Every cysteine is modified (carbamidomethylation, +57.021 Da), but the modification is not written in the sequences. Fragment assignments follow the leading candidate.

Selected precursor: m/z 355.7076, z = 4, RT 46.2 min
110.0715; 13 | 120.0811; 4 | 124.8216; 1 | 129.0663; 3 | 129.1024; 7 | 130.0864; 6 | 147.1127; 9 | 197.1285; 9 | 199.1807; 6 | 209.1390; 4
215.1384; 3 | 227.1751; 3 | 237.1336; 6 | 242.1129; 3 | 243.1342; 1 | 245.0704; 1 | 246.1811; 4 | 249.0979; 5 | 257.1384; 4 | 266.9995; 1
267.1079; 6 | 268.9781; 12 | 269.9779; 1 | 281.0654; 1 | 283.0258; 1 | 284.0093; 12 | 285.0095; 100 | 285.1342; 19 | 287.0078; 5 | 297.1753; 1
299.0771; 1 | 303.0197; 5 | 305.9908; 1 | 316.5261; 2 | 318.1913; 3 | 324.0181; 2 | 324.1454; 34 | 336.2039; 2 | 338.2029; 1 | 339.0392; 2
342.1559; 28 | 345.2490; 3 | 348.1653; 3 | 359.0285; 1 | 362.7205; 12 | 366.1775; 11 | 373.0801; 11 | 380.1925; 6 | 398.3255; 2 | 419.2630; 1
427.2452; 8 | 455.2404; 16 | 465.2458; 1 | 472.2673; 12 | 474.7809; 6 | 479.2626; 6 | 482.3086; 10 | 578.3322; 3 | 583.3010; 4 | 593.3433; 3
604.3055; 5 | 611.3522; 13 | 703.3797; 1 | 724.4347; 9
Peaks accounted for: 147.11 y1, 246.18 y2, 345.25 y3, 482.31 y4, 611.35 y5, 724.43 y6, 362.72 y6^2+, 419.26 y7^2+, 285.13 b2, 342.16 b3, 455.24 b4, 583.30 b5, 129.10 y1-H2O, 130.09 y1-NH3, 593.34 y5-H2O, 297.18 y5-H2O^2+, 474.78 y8-NH3^2+, 324.15 b3-H2O, 257.14 a2, 427.25 a4, 199.18 IL-CO internal, 209.14 HV-CO internal, 215.14 LE-CO internal, 227.18 IL internal, 237.13 HV internal, 243.13 LE internal, 249.10 EH-H2O internal, 267.11 EH internal, 336.20 HVV internal, 348.17 EHV-H2O internal, 366.18 EHV internal, 380.19 LEH internal, 465.25 EHVV internal, 479.26 LEHV internal, 110.07 imm(H), 120.08 imm(F)
Top candidate: HFGLQILEHVVK (0.99)
Chemical formula: C67H106N18O16; Precursor mass error: -1.5 ppm; Source protein: Exportin-5 (XPO5, Q9HAV4); Residues: 65-76; Species: Homo sapiens; Observed mass: 1418.801 Da; Stretches of unproven order: H1-F2

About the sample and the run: Sample organism: Homo sapiens. The sample was digested using trypsin. How were the ions fragmented? By HCD.